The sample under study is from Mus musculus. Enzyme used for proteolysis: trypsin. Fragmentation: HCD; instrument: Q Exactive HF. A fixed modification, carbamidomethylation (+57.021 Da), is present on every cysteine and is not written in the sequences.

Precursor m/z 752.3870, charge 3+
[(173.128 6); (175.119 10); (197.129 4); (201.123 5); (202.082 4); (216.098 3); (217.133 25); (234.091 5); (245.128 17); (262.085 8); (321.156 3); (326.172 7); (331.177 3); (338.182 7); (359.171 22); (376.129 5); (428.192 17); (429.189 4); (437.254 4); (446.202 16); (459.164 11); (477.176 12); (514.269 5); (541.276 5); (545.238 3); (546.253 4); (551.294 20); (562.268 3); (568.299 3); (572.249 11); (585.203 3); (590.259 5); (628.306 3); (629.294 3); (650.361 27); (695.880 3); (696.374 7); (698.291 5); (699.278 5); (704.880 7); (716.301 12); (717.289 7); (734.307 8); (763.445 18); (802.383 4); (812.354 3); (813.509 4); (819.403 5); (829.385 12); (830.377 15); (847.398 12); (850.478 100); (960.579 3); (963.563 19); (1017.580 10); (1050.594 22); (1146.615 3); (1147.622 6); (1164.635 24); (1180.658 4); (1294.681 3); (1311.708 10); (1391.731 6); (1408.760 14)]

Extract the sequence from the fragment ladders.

The precursor sits at m/z 752.3870 with charge 3+, so the neutral mass is 2254.139 Da.

Reading the y ions from the C-terminus, with water plus a proton (19.018) as the start:
y1 175.119: +156.101 = R
y2 338.182: +163.063 = Y
y3 437.254: +99.072 = V
y4 551.294: +114.040 = N
y5 650.361: +99.067 = V
y6 763.445: +113.084 = L/I
y7 850.478: +87.033 = S
y8 963.563: +113.085 = L/I
y9 1050.594: +87.031 = S
y10 1164.635: +114.041 = N
y11 1311.708: +147.073 = F
y12 1408.760: +97.052 = P
Between the last y ion and the whole peptide (MH+): 846.39 = a gap of unknown composition

b ions, from the N-terminus, starting at a proton (1.007):
b2 262.085: +261.078 = a mass that would fit C(+57.02) + T, or M(+15.99) + N
b3 376.129: +114.044 = N
b4 477.176: +101.047 = T
b5 590.259: +113.083 = L/I
b7 734.307: +144.048 = a mass that would fit G + S
b8 847.398: +113.091 = L/I

What the steps support is <gap 261.078>NTL<gap 144.048>LPFNSLSLVNVYR; they leave the rest open. Any L could be I.

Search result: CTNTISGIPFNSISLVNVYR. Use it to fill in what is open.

- C(+57.02)T: calculated 261.078, observed 261.078
- SG: calculated 144.053, observed 144.048
Whole peptide: calculated 2254.142 Da, measured 2254.139.

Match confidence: 99%
Ions assigned: 850.478 is y7 | 650.361 is y5 | 217.133 is PF-CO internal | 1164.635 is y10 | 1050.594 is y9 | 359.171 is PFN internal | 551.294 is y4 | 963.563 is y8 | 763.445 is y6 | 245.128 is PF internal | 446.202 is PFNS internal | 830.377 is b8-NH3 | 1408.760 is y12 | 829.385 is b8-H2O | 477.176 is b4 | 716.301 is b7-H2O | 847.398 is b8 | 572.249 is b5-H2O | 459.164 is b4-H2O | 175.119 is y1 | 1311.708 is y11 | 734.307 is b7 | 262.085 is b2 | 338.182 is y2 | 717.289 is b7-NH3 | 696.374 is y12-NH3 2+ | 704.880 is y12 2+ | 173.128 is IS-CO internal | 1391.731 is y12-NH3 | 590.259 is b5 | 376.129 is b3 | 201.123 is IS internal | 819.403 is a8 | 234.091 is a2 | 202.082 is NS internal | 437.254 is y3 | 695.880 is y12-H2O 2+ | 321.156 is y2-NH3 | 562.268 is a5 | 1294.681 is y11-NH3 | 216.098 is TN internal